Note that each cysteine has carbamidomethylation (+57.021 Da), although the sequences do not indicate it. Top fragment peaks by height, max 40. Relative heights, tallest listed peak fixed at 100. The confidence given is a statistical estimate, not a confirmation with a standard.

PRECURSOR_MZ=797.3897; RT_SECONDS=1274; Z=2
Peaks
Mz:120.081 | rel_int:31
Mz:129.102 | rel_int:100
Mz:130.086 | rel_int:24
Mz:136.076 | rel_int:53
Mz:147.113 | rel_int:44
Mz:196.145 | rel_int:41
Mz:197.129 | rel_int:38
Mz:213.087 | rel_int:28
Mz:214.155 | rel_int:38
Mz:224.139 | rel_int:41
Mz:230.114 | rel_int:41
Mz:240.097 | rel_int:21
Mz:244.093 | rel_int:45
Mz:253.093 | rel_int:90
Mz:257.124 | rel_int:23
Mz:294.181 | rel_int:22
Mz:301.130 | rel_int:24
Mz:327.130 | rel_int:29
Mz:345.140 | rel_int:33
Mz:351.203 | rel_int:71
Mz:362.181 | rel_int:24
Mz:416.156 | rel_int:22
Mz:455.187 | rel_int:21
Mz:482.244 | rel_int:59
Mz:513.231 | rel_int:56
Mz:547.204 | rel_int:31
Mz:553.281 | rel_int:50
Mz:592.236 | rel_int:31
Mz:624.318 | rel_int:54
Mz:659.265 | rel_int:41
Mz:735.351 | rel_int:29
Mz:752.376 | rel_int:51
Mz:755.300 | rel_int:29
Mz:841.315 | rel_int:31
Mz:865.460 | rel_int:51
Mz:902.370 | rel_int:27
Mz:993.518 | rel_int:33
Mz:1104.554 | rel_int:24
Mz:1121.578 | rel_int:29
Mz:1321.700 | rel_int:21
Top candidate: GGETQQQIQAAMGFK
Estimated confidence: confident
Mods: none | Formula: C67H108N20O23S | Calculated monoisotopic mass: 1592.7617 Da | Mass error: +2.0 ppm | Cleavages seen: 12 of 14 | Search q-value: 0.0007 | Source protein: Plasminogen activator inhibitor 1 (SERPINE1, P05121)
Ions assigned:
| m/z | ion |
|---|---|
| 147.113 | y1 |
| 294.181 | y2 |
| 351.203 | y3 |
| 482.244 | y4 |
| 553.281 | y5 |
| 624.318 | y6 |
| 752.376 | y7 |
| 865.460 | y8 |
| 993.518 | y9 |
| 1121.578 | y10 |
| 244.093 | b3 |
| 345.140 | b4 |
| 129.102 | y1-H2O |
| 130.086 | y1-NH3 |
| 735.351 | y7-NH3 |
| 1104.554 | y10-NH3 |
| 327.130 | b4-H2O |
| 455.187 | b5-H2O |
| 230.114 | int. TQ |
| 257.124 | int. QQ |
| 120.081 | F immonium |

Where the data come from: Sample: Homo sapiens. Sample details: strain: Panc-1; material: pancreatic ductal adenocarcinoma cells; treatment: pull-down with bait Flag-PAI-1; extract: anti-Flag immunoprecipitate. The enzyme used for digestion was trypsin. Data were collected with HCD fragmentation on Q Exactive Plus.